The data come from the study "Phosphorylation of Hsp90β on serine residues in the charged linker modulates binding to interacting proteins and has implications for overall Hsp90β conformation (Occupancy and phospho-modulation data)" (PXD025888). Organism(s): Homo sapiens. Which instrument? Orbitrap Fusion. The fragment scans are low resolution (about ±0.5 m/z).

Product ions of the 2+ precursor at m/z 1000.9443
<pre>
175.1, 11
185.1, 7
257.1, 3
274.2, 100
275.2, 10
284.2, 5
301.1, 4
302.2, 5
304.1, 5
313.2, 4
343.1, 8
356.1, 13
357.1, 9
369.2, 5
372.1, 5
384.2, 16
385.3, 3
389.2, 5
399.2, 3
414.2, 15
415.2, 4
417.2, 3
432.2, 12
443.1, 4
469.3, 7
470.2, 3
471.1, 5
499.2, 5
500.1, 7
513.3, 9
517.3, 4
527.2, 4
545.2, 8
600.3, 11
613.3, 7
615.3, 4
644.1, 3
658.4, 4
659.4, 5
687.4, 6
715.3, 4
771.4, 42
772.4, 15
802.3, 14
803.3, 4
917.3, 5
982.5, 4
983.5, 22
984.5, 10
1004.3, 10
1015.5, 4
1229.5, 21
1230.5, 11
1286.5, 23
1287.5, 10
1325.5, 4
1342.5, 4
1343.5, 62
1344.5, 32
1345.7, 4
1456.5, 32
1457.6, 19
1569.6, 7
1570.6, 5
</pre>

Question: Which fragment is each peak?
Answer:
185.1 y1
313.2 y2
384.2 y3
499.2 y4
600.3 y5
802.3 y7
917.3 y8
1004.3 y9
1229.5 y11
615.3 y11^2
1343.5 y13
1456.5 y14
1569.6 y15
301.1 b4
432.2 b5
545.2 b6
658.4 b7
1325.5 y13-H2O
414.2 b5-H2O
527.2 b6-H2O
517.3 a6
687.4 a8
1286.5 y12 or b14
385.3 y3 M+1
415.2 b5-H2O M+1
803.3 y7 M+1
1230.5 y11 M+1
1344.5 y13 M+1
1457.6 y14 M+1
1570.6 y15 M+1

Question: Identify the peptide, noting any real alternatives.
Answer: GADGMILGGPQSDSDTDAQR(+10.01)
Est. probability: 99%
Other candidates: none

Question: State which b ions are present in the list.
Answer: b4, b5, b6 and b7.

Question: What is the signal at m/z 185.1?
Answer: The peak at m/z 185.1 belongs to y1, i.e. the last residue (R), charge 1+.

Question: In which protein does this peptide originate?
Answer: ATPase family gene 2 protein homolog A (AFG2A, Q8NB90), residues 197 to 216.